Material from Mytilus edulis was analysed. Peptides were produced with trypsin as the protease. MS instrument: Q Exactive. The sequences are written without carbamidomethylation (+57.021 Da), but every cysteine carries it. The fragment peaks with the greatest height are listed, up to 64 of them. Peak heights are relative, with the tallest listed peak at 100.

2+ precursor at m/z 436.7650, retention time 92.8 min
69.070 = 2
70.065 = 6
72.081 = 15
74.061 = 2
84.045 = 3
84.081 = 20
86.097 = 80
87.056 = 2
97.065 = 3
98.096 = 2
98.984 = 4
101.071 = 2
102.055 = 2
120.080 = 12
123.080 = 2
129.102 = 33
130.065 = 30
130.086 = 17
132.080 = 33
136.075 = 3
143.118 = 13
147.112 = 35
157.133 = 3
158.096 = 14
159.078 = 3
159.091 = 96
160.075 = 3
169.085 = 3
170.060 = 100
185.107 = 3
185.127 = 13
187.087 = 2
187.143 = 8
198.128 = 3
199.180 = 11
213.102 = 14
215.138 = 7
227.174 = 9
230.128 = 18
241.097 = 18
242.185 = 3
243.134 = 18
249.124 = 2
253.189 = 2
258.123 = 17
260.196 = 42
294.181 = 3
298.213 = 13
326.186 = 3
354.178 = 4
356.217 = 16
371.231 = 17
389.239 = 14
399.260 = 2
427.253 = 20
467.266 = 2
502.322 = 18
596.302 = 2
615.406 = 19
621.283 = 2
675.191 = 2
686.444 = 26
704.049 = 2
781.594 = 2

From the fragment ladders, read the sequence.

Taking the precursor at m/z 436.7650 with its charge of 2+, we get a neutral mass of 871.515 Da.

The y ladder begins at 19.018 (water plus a proton) and is read from the C-terminus:
y1 147.112: +128.094 = K
y2 260.196: +113.084 = L/I
y3 389.239: +129.043 = E
y4 502.322: +113.083 = L/I
y5 615.406: +113.084 = L/I
y6 686.444: +71.038 = A
What is left from the last y ion to MH+: 186.08 = W

With a calculated mass of 871.517 Da, WAIIEIK is the matched peptide. Note that the steps do not separate L from I.

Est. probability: 99%
Peak assignments: y1 (147.112); y2 (260.196); y3 (389.239); y4 (502.322); y5 (615.406); y6 (686.444); b2 (258.123); y1-H2O (129.102); y1-NH3 (130.086); y2-H2O (242.185); y3-H2O (371.231); a2 (230.128); int. AI-CO (157.133); int. AI (185.127); int. II-CO (199.180); int. IE-CO (215.138); int. II (227.174); int. IE (243.134); int. AII (298.213); int. IIE (356.217); int. AIIE (427.253); imm E-H2O (84.045); imm K-NH3 (84.081); imm L/I (86.097); imm E (102.055); imm W (159.091)